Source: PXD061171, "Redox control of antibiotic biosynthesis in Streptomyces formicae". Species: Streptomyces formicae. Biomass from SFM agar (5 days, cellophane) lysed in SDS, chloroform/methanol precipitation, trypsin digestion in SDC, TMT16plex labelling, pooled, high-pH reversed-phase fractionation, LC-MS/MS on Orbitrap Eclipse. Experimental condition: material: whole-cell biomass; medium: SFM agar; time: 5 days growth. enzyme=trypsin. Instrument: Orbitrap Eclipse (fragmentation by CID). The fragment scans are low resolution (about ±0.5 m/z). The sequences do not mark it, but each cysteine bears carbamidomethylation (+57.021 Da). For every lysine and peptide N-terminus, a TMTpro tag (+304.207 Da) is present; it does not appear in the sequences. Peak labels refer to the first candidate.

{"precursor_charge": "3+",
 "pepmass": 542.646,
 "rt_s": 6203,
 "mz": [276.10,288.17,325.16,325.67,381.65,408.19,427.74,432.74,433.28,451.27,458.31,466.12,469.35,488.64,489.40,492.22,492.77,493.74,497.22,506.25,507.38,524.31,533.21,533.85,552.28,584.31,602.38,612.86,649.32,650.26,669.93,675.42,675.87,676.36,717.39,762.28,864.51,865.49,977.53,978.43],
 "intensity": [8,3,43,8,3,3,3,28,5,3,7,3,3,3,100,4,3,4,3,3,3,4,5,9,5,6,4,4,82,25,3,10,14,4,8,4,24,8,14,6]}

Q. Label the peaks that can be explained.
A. y2 (276.10), y5^2+ (325.16), y6^2+ (381.65), b5^2+ (432.74), b6^2+ or b2 (489.40), y4 (552.28), b3-18 (584.31), b3 (602.38), y5 (649.32), y5 isotope (650.26), b9^2+ (675.87), b4 (717.39), b5 (864.51), b5 isotope (865.49), b6 (977.53), b6 isotope (978.43)

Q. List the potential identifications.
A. LALDFLPFETR (secure, 99%)

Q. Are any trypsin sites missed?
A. None present.

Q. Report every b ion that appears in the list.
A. b3, b4, b5, b6 and b9.

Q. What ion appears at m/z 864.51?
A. Peak at m/z 864.51, assigned b5: the first 5 residues (LALDF), charge 1+.

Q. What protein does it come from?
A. Vitamin B12-dependent ribonucleotide reductase (J4032_09160, A0ABY3WGI1), residues 849 to 859 (other genes whose proteins hold it: 1).